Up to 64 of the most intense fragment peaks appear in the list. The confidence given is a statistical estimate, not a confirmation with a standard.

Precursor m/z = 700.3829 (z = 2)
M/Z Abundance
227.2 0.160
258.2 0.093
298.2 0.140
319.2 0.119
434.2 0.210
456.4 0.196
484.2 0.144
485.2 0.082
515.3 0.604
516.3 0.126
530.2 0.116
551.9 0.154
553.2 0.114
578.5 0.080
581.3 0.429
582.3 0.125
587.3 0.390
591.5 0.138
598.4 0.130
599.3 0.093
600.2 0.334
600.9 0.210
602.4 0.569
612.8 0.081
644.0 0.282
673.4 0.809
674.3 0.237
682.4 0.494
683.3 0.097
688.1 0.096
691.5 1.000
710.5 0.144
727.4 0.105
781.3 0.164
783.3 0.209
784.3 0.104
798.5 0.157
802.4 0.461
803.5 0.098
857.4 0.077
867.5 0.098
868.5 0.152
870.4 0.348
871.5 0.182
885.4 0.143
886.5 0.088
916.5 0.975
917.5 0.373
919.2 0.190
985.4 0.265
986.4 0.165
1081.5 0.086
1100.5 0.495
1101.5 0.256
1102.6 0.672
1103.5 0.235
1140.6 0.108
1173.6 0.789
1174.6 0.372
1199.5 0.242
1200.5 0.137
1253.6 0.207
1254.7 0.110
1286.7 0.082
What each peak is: y5 = 515.3; y6 +S = 602.4; y7 +A = 673.4; y8 +E = 802.4; y9 +N = 916.5; y10 +W = 1102.6; y10^2 = 551.9; y11 +A = 1173.6; y11^2 = 587.3; y12 +L = 1286.7; y12^2 = 644.0; b2 +LL = 227.2; b3 +A = 298.2; b4 +W = 484.2; b5 +N = 598.4; b6 +E = 727.4; b7 +A = 798.5; b8 +S = 885.4; b11 +PSA = 1140.6; b12 +I = 1253.6; y11-H2O^2 = 578.5; b5-NH3 = 581.3; b7-NH3 = 781.3; b8-H2O = 867.5; b8-NH3 = 868.5; a4 = 456.4; a8 = 857.4; p-H2O^2 = 691.5; y5 13C = 516.3; b5-NH3 13C = 582.3; y7 13C = 674.3; y8 13C = 803.5; b8 13C = 886.5; y9 13C = 917.5; y10 13C = 1103.5; y11 13C = 1174.6; b12 13C = 1254.7
Peptide: LLAWNEASPSAIK
Confidence: 99%
Elemental formula: C64H102N16O19 | Monoisotopic mass: 1398.7507 Da | Precursor mass error: +0.4 ppm | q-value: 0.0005 | Protein match: Plant heme peroxidase family profile domain-containing protein (KP509_09G055900, A0A8T2U0F1) | Position in protein: 253-265 | Taxon: Ceratopteris richardii | Order not fixed by the main ion series: P9-A11

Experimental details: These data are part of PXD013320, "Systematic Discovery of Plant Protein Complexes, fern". The sample analysed here came from Ceratopteris richardii. The sample: run type: fraction series; material: frond extract; extract: native extract, size exclusion chromatography. Digestion enzyme: trypsin. Data were collected on Orbitrap Fusion. MS2 resolution: low (0.5 m/z tolerance).